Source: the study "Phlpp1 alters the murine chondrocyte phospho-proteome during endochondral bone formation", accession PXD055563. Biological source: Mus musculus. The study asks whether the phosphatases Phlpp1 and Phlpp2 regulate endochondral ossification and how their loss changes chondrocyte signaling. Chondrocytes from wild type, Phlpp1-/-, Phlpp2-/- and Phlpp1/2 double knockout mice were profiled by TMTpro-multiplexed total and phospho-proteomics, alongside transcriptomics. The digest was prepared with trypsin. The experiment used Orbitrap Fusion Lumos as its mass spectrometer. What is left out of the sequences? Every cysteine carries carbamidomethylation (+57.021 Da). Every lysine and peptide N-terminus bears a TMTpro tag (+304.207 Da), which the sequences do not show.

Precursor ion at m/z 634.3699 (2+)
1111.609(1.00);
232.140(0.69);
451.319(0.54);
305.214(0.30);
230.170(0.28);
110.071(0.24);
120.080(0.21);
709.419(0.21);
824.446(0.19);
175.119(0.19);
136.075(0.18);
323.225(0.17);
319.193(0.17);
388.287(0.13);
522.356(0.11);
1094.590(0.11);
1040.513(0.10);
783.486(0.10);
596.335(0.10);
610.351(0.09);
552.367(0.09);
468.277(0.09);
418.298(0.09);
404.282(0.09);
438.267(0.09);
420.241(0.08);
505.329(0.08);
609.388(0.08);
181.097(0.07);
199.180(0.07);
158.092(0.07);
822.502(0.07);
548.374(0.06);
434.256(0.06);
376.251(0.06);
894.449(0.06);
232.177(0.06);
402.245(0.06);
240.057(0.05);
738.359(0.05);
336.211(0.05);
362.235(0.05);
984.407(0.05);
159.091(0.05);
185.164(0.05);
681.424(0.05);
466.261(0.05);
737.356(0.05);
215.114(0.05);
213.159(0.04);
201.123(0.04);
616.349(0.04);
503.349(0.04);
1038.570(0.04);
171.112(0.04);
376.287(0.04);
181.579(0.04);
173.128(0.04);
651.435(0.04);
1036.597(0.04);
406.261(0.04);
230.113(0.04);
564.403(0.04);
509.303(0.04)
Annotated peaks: 120.080 (imm(F)); 158.092 (y1-NH3); 175.119 (y1); 215.114 (y2-NH3); 232.140 (y2); 305.214 (intact tag); 362.235 (b1); 509.303 (b2); 610.351 (b3); 681.424 (a4); 709.419 (b4); 822.502 (b5); 1036.597 (b7)
Proposed sequence: GFTVIVDGR, secure, 99%
Chemical formula: C51[13C]7H95N13[15N]2O16 | Bonds covered: 7 of 8 | Species: Mus musculus | Order taken from the database: V6-D7